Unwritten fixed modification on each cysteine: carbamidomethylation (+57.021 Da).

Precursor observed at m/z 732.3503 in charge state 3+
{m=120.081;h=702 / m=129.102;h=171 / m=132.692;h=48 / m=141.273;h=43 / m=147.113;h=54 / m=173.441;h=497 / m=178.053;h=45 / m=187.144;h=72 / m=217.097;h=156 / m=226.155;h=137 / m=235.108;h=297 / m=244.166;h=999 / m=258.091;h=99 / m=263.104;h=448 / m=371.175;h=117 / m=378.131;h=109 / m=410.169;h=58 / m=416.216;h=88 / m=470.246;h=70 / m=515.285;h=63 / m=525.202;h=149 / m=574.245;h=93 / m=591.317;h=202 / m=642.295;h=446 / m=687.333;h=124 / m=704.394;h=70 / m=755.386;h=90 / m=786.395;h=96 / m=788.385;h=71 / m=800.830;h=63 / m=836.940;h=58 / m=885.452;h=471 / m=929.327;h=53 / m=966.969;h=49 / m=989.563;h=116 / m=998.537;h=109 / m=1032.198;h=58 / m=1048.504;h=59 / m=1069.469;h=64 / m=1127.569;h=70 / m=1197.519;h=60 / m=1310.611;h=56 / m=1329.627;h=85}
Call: FDFDVSDDKQLPCLVGDPK
Est. probability: 99%
Formula: C97H147N23O33S
Monoisotopic mass: 2194.0252 Da
Matched intensity: 71%
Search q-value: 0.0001
Source protein: Steroid 17-alpha-hydroxylase/17,20 lyase (Cyp17a1, P27786)
Protein's organism: Mus musculus
Neutral mass: 2194.029 Da
Fragment annotation: {"immonium F": 120.08, "y1-H2O": 129.10, "y1": 147.11, "y2-H2O": 226.16, "a2": 235.11, "y2": 244.17, "int(PC)": 258.09, "b2": 263.10, "int(LPC)": 371.18, "int(DFD)": 378.13, "b3": 410.17, "y4": 416.22, "int(PCLV)": 470.25, "y5": 515.29, "b4": 525.20, "int(PCLVGD)": 642.30, "y14++": 786.40, "y7": 788.39, "y8": 885.45, "y17++": 966.97, "y9": 998.54, "b9": 1069.47, "b10": 1197.52, "b11": 1310.61}

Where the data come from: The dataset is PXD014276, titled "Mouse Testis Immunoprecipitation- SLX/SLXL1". This one is from Mus musculus. Sample conditions: material: testis lysate; treatment: SLX/SLXL1 antibody immunoprecipitation. Proteolysis was carried out with trypsin. The experiment used HCD for fragmentation.